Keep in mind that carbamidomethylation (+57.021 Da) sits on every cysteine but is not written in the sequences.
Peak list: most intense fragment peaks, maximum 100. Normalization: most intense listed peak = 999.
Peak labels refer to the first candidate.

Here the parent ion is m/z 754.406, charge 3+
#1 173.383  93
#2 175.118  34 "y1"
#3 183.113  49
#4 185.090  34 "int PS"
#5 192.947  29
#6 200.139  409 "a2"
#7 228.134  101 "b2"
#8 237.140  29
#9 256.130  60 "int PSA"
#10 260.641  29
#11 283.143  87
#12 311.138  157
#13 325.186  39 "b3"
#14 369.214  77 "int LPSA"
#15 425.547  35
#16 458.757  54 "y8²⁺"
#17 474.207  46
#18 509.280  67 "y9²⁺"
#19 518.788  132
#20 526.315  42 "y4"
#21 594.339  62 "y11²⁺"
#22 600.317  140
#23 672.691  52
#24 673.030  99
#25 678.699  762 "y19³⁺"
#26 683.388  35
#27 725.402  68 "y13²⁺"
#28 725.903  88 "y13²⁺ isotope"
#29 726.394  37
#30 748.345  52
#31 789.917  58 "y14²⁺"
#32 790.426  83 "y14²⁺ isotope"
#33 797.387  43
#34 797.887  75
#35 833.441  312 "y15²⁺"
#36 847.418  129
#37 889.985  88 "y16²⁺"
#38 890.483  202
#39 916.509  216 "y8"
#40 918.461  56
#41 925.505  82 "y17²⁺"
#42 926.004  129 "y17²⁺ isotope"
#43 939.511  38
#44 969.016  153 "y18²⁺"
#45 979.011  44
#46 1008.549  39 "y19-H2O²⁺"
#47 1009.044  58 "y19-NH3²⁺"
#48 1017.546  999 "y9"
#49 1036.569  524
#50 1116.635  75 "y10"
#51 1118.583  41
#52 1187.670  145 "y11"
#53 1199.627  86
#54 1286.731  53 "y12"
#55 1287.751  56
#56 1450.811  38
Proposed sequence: NLPSALSEYVAVTPHGVTIHR (prob. 99%)
Modified residues: none
Molecular formula: C101H161N29O30
Theoretical neutral mass: 2260.1964 Da
Share of listed intensity explained: 64%
Bonds covered: 14 of 20
Protein: Bifunctional protein PyrR (pyrR, A0A0D8FSU6)
Location: 155-175
Species: Ferrimicrobium acidiphilum

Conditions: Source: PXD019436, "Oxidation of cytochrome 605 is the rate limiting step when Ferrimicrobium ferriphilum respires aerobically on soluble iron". Sample: Ferrimicrobium acidiphilum DSM 19497. Sample conditions: strain: DSM 19497; material: cells. Proteolysis was carried out with trypsin. Spectra from Orbitrap Fusion, fragmentation method HCD.